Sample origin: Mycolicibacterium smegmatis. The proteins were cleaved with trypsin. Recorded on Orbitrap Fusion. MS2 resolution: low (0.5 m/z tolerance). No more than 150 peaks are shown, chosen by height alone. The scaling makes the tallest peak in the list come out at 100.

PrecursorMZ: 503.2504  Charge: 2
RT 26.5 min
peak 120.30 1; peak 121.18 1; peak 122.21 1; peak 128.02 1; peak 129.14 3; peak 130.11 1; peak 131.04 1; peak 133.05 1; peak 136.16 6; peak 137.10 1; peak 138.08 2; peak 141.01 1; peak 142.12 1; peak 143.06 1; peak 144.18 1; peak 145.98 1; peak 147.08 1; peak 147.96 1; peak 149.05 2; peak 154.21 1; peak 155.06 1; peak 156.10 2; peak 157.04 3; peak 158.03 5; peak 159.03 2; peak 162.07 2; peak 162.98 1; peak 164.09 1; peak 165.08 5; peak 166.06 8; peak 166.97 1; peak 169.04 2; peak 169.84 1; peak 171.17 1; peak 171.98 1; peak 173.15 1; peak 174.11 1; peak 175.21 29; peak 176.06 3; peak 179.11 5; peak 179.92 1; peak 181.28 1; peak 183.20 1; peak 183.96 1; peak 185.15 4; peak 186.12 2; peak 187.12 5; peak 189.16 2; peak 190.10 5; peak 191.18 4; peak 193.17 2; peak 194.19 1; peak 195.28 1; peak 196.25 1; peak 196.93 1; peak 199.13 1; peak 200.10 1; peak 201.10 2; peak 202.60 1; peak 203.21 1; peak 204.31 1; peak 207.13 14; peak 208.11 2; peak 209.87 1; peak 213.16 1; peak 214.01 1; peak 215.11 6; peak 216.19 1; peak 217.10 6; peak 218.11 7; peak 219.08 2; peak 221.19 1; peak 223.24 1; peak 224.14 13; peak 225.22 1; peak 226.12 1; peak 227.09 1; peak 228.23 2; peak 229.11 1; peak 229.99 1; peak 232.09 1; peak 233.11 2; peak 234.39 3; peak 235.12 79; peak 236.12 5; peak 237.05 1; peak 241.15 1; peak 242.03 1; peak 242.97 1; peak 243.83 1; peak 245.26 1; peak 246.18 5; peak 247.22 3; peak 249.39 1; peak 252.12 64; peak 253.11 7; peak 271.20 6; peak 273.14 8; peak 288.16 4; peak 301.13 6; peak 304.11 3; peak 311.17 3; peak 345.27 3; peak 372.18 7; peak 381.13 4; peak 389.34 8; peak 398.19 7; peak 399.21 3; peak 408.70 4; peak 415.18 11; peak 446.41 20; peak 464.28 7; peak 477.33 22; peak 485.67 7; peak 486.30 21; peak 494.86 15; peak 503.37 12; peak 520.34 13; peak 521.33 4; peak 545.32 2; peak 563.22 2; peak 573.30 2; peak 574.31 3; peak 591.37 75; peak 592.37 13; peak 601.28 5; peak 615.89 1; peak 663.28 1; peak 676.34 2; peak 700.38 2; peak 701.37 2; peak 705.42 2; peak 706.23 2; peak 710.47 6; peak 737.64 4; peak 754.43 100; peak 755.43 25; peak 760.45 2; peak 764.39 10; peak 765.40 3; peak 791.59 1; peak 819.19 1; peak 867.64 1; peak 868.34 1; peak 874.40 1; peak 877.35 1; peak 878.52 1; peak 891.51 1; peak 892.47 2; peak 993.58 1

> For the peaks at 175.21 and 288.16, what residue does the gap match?
Measured gap 112.95 versus residue mass 113.08: a match to leucine or isoleucine (L/I).

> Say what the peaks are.
y6 754.43
b2-NH3 235.12
y5 591.37
b2 252.12
y1 175.21
y6 13C 755.43
b4 486.30
y7 2+ 446.41
y5 13C 592.37
a2 224.14
y4 520.34
b3 415.18
y3 389.34
b3-NH3 398.19
immonium Y 136.16
y2-NH3 271.20
y2 288.16
y4 13C 521.33
y5-NH3 574.31
b6-H2O 700.38

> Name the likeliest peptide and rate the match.
NHYAMTLR
Est. probability: 0.99

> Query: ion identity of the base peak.
That peak, m/z 754.43, is y6: the last 6 residues (YAMTLR), charge 1+.